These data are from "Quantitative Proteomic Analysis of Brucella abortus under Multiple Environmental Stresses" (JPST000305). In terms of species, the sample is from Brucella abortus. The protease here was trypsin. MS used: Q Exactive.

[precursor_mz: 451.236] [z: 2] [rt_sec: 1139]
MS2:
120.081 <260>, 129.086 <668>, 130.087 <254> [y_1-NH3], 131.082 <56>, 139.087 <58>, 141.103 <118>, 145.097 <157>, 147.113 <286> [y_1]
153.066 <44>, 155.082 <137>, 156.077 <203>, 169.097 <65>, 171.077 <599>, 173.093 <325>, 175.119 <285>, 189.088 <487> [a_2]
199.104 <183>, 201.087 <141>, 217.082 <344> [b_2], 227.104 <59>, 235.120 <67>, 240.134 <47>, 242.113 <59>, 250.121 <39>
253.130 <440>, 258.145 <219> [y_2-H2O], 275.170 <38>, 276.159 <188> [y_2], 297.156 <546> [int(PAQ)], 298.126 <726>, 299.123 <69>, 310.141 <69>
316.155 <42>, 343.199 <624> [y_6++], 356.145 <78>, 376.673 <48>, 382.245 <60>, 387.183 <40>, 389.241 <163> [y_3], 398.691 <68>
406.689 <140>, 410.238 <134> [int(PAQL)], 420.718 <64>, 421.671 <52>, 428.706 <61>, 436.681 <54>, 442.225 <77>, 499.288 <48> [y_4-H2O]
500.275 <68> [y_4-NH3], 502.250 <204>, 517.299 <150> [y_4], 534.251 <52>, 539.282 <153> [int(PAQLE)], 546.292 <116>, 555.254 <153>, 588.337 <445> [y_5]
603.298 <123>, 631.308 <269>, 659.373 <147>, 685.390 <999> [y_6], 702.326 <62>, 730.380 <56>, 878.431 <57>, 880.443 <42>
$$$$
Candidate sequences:
1) TDPAQLEK	0.99
Chemical formula: C38H64N10O15 | Theoretical neutral mass: 900.4553 Da | Explained intensity: 42% | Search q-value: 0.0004 | Neutral mass: 900.457 Da | Order not fixed by the main ion series: T1-D2